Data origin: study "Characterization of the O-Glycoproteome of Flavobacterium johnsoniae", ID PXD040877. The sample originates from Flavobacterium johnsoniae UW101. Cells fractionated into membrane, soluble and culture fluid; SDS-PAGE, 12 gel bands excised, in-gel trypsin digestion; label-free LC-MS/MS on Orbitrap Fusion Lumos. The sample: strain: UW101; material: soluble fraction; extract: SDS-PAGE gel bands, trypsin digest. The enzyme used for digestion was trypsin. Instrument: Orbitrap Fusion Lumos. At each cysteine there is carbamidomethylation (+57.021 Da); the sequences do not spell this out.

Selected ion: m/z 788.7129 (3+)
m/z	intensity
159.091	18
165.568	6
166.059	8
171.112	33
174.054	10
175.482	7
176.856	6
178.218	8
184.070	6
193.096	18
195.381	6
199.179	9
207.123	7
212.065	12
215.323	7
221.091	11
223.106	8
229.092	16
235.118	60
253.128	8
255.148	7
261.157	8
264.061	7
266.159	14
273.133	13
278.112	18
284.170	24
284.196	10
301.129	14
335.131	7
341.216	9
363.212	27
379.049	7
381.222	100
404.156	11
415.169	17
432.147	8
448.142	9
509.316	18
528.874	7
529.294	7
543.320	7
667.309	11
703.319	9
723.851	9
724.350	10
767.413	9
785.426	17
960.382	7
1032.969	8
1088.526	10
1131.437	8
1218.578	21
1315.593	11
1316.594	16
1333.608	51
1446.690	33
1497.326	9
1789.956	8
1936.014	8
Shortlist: {"GIIGYNNWLDNW[+31.9898]TEFKPHK": "very likely"}
Mods: dioxidation on W12 | Molecular formula: C110H154N28O31 | Calculated monoisotopic mass: 2363.1335 Da | Precursor mass error: -7.0 ppm | Backbone bonds with an ion: 10 of 18 | Observed mass: 2363.117 Da
Identified fragments: 284.170 (y2), 381.222 (y3), 509.316 (y4), 785.426 (y6), 1218.578 (y9), 1333.608 (y10), 667.309 (y10^2), 1446.690 (y11), 723.851 (y11^2), 171.112 (b2), 284.196 (b3), 341.216 (b4), 266.159 (y2-H2O), 363.212 (y3-H2O), 767.413 (y6-H2O), 1315.593 (y10-H2O), 1316.594 (y10-NH3), 193.096 (int GY-CO), 207.123 (int PH-CO), 221.091 (int GY), 229.092 (int NN), 235.118 (int PH), 273.133 (int NW-CO), 278.112 (int YN), 301.129 (int NW), 335.131 (int GYN), 415.169 (int NNW), 448.142 (int DNW[+31.9898]), 159.091 (imm(W)), 724.350 (y11^2 iso1)